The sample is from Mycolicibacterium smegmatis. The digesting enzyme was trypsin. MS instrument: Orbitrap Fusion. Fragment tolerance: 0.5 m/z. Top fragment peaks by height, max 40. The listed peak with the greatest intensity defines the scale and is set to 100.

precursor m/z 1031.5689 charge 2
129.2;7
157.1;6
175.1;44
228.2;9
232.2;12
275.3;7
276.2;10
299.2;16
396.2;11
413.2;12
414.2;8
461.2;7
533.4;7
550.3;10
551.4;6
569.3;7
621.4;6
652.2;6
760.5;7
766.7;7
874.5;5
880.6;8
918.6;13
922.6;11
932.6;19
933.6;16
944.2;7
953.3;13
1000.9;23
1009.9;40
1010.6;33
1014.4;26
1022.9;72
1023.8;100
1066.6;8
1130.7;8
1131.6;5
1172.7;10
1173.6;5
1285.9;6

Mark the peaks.
175.1 (y1), 276.2 (y2), 413.2 (y3), 550.3 (y4), 621.4 (y5), 932.6 (y8), 228.2 (b2), 299.2 (b3), 760.5 (b8), 1130.7 (b11), 157.1 (y1-H2O), 396.2 (y3-NH3), 533.4 (y4-NH3), 1172.7 (y10-NH3), 1285.9 (y11-NH3), 1022.9 (prec-H2O++), 1131.6 (b11 M+1), 1173.6 (y10-NH3 M+1)

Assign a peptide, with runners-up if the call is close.
LNAAGSVFLTRPTLAHHTR [99%]

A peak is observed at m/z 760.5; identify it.
m/z 760.5 = b8; the first 8 residues (LNAAGSVF), charge 1+.